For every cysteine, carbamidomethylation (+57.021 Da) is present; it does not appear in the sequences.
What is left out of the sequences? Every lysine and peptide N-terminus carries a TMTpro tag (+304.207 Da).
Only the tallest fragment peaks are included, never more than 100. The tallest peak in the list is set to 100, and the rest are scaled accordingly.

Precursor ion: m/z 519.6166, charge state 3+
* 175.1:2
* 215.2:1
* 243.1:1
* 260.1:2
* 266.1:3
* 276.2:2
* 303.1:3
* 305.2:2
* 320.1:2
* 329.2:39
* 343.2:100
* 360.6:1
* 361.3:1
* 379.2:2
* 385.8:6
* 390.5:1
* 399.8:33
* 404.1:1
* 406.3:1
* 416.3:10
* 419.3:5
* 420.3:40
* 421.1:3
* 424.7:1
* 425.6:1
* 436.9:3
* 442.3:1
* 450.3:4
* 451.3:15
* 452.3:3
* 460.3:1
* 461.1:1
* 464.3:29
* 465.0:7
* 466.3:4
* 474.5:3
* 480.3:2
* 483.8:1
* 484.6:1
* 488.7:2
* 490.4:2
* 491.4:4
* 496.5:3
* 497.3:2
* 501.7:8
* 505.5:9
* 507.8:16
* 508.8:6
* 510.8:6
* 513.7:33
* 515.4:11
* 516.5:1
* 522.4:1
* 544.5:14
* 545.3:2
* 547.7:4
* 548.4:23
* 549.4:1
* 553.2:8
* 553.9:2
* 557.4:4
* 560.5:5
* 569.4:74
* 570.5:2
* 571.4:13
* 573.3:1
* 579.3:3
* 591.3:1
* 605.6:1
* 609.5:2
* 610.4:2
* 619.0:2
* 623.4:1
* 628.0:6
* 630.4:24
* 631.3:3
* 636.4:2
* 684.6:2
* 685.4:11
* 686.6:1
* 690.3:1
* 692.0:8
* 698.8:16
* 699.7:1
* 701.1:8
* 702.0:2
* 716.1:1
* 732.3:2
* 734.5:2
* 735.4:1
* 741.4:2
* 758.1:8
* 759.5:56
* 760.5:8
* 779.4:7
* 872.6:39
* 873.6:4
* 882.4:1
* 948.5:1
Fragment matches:
* 343.2 = b4++
* 399.8 = b5++
* 416.3 = y3
* 420.3 = b1
* 421.1 = b1 iso1
* 436.9 = y7++
* 464.3 = b6++
* 491.4 = b2
* 505.5 = y8++
* 513.7 = prec-H2O+++
* 515.4 = y4
* 516.5 = y4 iso1
* 548.4 = b3
* 549.4 = b3 iso1
* 569.4 = y10++
* 571.4 = b8++
* 628.0 = b9++
* 630.4 = y5
* 631.3 = y5 iso1
* 685.4 = b4
* 686.6 = b4 iso1
* 692.0 = b10++
* 741.4 = y6-H2O
* 759.5 = y6
* 760.5 = y6 iso1
* 872.6 = y7
* 873.6 = y7 iso1
Sequences that fit:
  DAGHLEDVIQR (prob. 99%)
Mods: only the fixed ones; Elemental formula: C60[13C]7H110N18[15N]2O22; Explained intensity: 67%; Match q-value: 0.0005; Protein: AsnC family transcriptional regulator (DEJ46_34570, A0A5P2B5I8); Location: 111-121; Organism: Streptomyces venezuelae; Measured neutral mass: 1555.828 Da; Order not fixed by the main ion series: none

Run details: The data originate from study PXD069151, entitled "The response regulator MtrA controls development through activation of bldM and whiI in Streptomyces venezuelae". Source organism: Streptomyces venezuelae. The sample: strain: NRRL B-65442; material: mycelium from agar colonies; time: 5 days; mixed channels: wild type and mtrA deletion, each on MYM agar and R2YE agar; genome: NZ_CP018074.1. The digestion used trypsin. Instrument: Orbitrap Eclipse (fragmentation by CID). Low-resolution MS/MS; allow 0.5 m/z on fragment masses.